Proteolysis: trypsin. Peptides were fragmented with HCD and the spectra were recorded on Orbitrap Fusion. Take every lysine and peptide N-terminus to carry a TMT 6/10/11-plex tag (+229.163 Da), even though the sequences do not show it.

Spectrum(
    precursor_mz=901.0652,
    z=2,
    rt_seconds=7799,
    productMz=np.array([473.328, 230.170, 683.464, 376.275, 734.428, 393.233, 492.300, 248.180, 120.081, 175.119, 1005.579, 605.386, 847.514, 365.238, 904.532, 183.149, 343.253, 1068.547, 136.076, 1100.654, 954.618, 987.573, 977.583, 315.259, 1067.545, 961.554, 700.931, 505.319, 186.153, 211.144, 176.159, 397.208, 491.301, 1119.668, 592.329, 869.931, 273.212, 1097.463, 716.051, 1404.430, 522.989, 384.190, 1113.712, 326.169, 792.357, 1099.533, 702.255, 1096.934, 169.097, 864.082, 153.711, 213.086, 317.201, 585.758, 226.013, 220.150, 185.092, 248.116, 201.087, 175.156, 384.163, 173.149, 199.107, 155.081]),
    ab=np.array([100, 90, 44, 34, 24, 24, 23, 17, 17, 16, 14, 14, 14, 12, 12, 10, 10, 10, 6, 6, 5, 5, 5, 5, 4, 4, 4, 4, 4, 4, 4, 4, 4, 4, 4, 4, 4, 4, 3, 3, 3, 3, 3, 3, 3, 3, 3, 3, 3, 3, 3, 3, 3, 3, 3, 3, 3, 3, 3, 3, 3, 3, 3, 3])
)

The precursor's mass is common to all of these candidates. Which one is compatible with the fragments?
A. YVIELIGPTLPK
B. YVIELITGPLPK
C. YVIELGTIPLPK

C. Count the b and y ions that match: 8 for A, 9 for B and 11 for C.

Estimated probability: 0.99
Peak identities: 136.076 -> Imm-Y, 183.149 -> internal IP-28, 211.144 -> internal IP, 230.170 -> tag ion, 365.238 -> a1, 376.275 -> y1, 393.233 -> b1, 473.328 -> y2, 492.300 -> b2, 605.386 -> b3, 683.464 -> y4, 734.428 -> b4, 847.514 -> b5, 904.532 -> b6, 954.618 -> y7, 977.583 -> a7, 987.573 -> b7-18, 1005.579 -> b7, 1100.654 -> b8-18